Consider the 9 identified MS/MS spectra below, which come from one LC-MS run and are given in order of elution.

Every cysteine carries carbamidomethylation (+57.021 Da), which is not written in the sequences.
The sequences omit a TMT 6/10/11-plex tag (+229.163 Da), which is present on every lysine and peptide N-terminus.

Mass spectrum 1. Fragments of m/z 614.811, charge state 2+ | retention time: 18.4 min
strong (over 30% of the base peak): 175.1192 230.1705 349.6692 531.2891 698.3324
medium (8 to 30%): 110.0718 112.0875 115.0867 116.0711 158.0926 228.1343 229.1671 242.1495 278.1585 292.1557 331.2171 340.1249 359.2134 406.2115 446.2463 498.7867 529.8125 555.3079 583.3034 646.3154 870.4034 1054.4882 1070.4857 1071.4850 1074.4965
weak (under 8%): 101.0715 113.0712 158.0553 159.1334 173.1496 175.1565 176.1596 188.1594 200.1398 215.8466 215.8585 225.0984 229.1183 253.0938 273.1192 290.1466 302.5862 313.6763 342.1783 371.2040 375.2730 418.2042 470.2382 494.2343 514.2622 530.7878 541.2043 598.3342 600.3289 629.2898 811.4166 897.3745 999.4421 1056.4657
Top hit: ESHDLQDR - high
Theoretical neutral mass: 1227.6047 Da; Matched intensity: 70%
Matched peaks: 175.1192 [y1], 290.1466 [y2], 418.2042 [y3], 531.2891 [y4], 646.3154 [y5], 870.4034 [y7], 359.2134 [b1], 446.2463 [b2], 583.3034 [b3], 698.3324 [b4], 349.6692 [b4(2+)], 811.4166 [b5], 406.2115 [b5(2+)], 470.2382 [b6(2+)], 158.0926 [y1-17], 273.1192 [y2-17], 514.2622 [y4-17], 629.2898 [y5-17], 331.2171 [a1], 555.3079 [a3], 225.0984 [int SH], 229.1183 [int DL], 242.1495 [int LQ], 253.0938 [int HD], 340.1249 [int SHD], 494.2343 [int HDLQ], 101.0715 [Imm-Q], 110.0718 [Imm-H], 112.0875 [Imm-R-17], 230.1705 [intact tag]

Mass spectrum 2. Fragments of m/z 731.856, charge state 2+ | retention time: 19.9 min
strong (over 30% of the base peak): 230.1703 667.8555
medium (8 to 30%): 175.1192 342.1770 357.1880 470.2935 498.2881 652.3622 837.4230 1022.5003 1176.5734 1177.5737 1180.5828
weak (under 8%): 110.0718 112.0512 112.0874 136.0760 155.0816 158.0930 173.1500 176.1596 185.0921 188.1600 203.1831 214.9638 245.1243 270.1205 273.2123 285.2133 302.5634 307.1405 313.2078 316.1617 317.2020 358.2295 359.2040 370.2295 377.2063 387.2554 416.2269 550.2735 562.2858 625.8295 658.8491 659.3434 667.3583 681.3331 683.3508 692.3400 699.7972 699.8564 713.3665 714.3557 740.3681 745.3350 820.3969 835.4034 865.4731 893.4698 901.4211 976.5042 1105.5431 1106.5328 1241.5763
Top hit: M(+15.99)GQPGPGSM(+15.99)PSR - fairly high
Theoretical neutral mass: 1461.6907 Da; Matched intensity: 41%
Matched peaks: 175.1192 [y1], 359.2040 [y3], 901.4211 [y9], 377.2063 [b1], 562.2858 [b3], 659.3434 [b4], 158.0930 [y1-17], 245.1243 [y2-17], 342.1770 [y3-17], 683.3508 [y7-64], 740.3681 [y8-64], 837.4230 [y9-64], 1022.5003 [y11-64], 370.2295 [b2-64], 498.2881 [b3-64], 652.3622 [b5-64], 893.4698 [b8-64], 699.8564 [p-64(2+)], 112.0874 [Imm-R-17], 230.1703 [intact tag]

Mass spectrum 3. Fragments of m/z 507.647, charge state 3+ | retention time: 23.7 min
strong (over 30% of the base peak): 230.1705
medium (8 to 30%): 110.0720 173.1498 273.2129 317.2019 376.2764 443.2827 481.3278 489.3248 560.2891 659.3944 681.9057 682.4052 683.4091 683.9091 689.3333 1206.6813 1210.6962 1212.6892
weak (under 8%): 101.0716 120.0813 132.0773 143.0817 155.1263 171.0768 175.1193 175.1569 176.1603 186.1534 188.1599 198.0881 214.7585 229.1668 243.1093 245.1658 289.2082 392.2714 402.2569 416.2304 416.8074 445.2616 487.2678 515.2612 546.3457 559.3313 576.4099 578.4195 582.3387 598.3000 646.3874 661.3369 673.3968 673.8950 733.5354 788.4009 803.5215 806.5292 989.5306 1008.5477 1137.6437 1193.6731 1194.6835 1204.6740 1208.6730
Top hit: SQDEVKK - high
Theoretical neutral mass: 1519.9178 Da; Matched intensity: 37%
Matched peaks: 376.2764 [y1], 733.5354 [y2], 416.8074 [y3(2+)], 481.3278 [y4(2+)], 317.2019 [b1], 445.2616 [b2], 560.2891 [b3], 689.3333 [b4], 788.4009 [b5], 289.2082 [a1], 661.3369 [a4], 101.0716 [Imm-Q], 230.1705 [intact tag]

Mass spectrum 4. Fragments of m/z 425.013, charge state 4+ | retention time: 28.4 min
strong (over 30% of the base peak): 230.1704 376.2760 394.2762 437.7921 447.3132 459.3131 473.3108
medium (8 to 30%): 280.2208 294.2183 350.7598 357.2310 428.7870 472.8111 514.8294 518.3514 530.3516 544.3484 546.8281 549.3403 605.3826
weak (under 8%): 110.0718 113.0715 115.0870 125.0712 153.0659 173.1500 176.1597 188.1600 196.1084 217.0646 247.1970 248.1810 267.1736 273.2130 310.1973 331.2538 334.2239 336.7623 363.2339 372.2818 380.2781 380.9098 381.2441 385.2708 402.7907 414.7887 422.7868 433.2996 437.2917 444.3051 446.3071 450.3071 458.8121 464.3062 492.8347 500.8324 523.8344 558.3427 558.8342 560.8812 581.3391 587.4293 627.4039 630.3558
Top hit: KLSSAM(+15.99)SAAK - high
Theoretical neutral mass: 1696.0162 Da; Matched intensity: 61%
Matched peaks: 376.2760 [y1], 447.3132 [y2], 518.3514 [y3], 605.3826 [y4], 587.4293 [b1], 294.2183 [b1(2+)], 350.7598 [b2(2+)], 394.2762 [b3(2+)], 437.7921 [b4(2+)], 473.3108 [b5(2+)], 546.8281 [b6(2+)], 385.2708 [b3-18(2+)], 428.7870 [b4-18(2+)], 464.3062 [b5-18(2+)], 581.3391 [b7-18(2+)], 230.1704 [intact tag]

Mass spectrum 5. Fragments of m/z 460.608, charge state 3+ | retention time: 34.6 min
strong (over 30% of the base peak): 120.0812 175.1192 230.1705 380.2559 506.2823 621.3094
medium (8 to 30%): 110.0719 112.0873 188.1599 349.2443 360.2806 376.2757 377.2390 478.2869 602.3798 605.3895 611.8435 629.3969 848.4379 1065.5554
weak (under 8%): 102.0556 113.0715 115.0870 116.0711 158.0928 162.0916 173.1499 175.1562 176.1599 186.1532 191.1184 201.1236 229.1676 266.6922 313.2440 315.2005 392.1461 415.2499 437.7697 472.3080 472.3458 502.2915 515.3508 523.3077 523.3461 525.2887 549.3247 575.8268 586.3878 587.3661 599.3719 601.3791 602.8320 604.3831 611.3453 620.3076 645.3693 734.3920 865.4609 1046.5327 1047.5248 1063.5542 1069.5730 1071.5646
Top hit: FEDLNKR - high
Theoretical neutral mass: 1378.7974 Da; Matched intensity: 64%
Matched peaks: 175.1192 [y1], 266.6922 [y2(2+)], 380.2559 [y4(2+)], 437.7697 [y5(2+)], 502.2915 [y6(2+)], 377.2390 [b1], 506.2823 [b2], 621.3094 [b3], 734.3920 [b4], 848.4379 [b5], 158.0928 [y1-17], 515.3508 [y2-17], 629.3969 [y3-17], 315.2005 [y3-17(2+)], 349.2443 [a1], 478.2869 [a2], 472.3080 [int NK], 102.0556 [Imm-E], 112.0873 [Imm-R-17], 120.0812 [Imm-F], 230.1705 [intact tag]

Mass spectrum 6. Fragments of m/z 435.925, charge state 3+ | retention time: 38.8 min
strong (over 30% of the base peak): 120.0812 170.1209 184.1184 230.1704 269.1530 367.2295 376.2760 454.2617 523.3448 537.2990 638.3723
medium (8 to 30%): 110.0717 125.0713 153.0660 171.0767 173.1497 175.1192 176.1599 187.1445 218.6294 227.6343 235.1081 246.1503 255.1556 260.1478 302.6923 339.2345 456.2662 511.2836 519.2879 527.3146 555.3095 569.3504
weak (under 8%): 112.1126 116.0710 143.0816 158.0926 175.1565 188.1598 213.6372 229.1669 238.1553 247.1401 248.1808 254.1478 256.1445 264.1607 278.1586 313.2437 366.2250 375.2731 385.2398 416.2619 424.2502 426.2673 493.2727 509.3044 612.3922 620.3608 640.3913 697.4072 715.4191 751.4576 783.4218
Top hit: HSTLDFK - high
Theoretical neutral mass: 1304.7494 Da; Matched intensity: 66%
Matched peaks: 376.2760 [y1], 523.3448 [y2], 638.3723 [y3], 751.4576 [y4], 367.2295 [b1], 184.1184 [b1(2+)], 454.2617 [b2], 227.6343 [b2(2+)], 555.3095 [b3], 278.1586 [b3(2+)], 783.4218 [b5], 620.3608 [y3-18], 218.6294 [b2-18(2+)], 537.2990 [b3-18], 269.1530 [b3-18(2+)], 339.2345 [a1], 426.2673 [a2], 527.3146 [a3], 110.0717 [Imm-H], 120.0812 [Imm-F], 230.1704 [intact tag]

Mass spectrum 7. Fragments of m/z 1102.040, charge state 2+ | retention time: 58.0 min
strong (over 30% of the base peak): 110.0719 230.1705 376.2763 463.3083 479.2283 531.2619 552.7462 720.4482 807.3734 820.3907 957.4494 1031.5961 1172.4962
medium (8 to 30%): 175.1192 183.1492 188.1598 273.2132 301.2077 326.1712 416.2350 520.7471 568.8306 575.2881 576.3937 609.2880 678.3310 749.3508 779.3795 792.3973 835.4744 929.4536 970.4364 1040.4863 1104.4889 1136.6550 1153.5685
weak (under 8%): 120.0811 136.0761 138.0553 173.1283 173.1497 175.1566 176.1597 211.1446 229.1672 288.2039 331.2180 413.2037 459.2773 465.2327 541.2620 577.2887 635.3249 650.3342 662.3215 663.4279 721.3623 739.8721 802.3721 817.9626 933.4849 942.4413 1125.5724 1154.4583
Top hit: TEDSSAHM(+15.99)LPLDSQGASLV - fairly high
Theoretical neutral mass: 2202.0677 Da; Matched intensity: 34%
Matched peaks: 331.2180 [b1], 575.2881 [b3], 662.3215 [b4], 749.3508 [b5], 820.3907 [b6], 957.4494 [b7], 1104.4889 [b8], 609.2880 [b9(2+)], 802.3721 [b6-18], 1040.4863 [b8-64], 1153.5685 [b9-64], 721.3623 [a5], 792.3973 [a6], 929.4536 [a7], 110.0719 [Imm-H], 230.1705 [intact tag]

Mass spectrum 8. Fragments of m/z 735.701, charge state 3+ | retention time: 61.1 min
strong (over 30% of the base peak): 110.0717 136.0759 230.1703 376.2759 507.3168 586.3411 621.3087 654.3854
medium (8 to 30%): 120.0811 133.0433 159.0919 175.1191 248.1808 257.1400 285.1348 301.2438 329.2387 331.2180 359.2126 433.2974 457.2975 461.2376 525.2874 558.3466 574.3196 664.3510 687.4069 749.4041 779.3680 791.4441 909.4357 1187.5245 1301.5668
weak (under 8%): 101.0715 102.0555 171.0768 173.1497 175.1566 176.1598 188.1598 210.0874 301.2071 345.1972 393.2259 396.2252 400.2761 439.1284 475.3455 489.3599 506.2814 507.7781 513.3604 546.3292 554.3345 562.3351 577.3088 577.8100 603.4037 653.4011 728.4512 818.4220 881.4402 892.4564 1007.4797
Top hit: VQEYCYDNIHFMK - high
Theoretical neutral mass: 2204.0800 Da; Matched intensity: 64%
Matched peaks: 376.2759 [y1], 507.3168 [y2], 654.3854 [y3], 791.4441 [y4], 396.2252 [y4(2+)], 329.2387 [b1], 457.2975 [b2], 586.3411 [b3], 749.4041 [b4], 909.4357 [b5], 1187.5245 [b7], 1301.5668 [b8], 301.2438 [a1], 558.3466 [a3], 881.4402 [a5], 257.1400 [int HF-28], 285.1348 [int HF], 439.1284 [int CYD], 101.0715 [Imm-Q], 102.0555 [Imm-E], 110.0717 [Imm-H], 120.0811 [Imm-F], 133.0433 [Imm-C(cam)], 136.0759 [Imm-Y], 230.1703 [intact tag]

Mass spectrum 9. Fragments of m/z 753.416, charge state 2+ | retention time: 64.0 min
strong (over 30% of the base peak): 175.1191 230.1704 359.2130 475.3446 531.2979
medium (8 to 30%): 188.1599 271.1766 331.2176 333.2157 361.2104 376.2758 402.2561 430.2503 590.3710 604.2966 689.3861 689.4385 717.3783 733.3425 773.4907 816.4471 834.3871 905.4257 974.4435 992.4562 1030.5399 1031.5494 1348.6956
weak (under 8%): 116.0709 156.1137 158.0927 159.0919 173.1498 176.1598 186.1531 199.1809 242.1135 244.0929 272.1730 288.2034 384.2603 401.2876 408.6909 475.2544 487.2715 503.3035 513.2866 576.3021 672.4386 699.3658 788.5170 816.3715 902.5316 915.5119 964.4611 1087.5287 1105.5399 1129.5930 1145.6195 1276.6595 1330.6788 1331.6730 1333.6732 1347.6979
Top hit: MNEETASLLLR - high
Theoretical neutral mass: 1504.8122 Da; Matched intensity: 43%
Matched peaks: 175.1191 [y1], 288.2034 [y2], 401.2876 [y3], 672.4386 [y6], 773.4907 [y7], 902.5316 [y8], 1145.6195 [y10], 361.2104 [b1], 475.2544 [b2], 604.2966 [b3], 733.3425 [b4], 834.3871 [b5], 905.4257 [b6], 992.4562 [b7], 1105.5399 [b8], 158.0927 [y1-17], 271.1766 [y2-17], 384.2603 [y3-17], 816.3715 [b5-18], 974.4435 [b7-18], 1087.5287 [b8-18], 333.2157 [a1], 576.3021 [a3], 964.4611 [a7], 230.1704 [intact tag]
Probably mixed in: EATWVVDVK (2+), giving 376.2758 [y1], 430.2503 [b2], 475.3446 [y2], 531.2979 [b3], 590.3710 [y3], 689.4385 [y4], 717.3783 [b4], 816.4471 [b5], 915.5119 [b6], 1030.5399 [b7]

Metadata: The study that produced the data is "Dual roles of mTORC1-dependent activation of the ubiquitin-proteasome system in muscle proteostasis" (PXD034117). The sample is from Mus musculus. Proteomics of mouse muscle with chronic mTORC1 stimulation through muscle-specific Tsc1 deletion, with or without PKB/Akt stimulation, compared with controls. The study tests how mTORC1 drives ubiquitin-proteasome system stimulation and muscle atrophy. Gastrocnemius or tibialis anterior lysed in SDC, trypsin digested, TMT 10-plex labeled, high-pH fractionated into 12 fractions; nanoLC (EASY-nLC 1000, C18, 90 min gradient) on Q Exactive HF, HCD. The sample: material: skeletal muscle. Cleavage enzyme: trypsin. These spectra were measured on Q Exactive HF.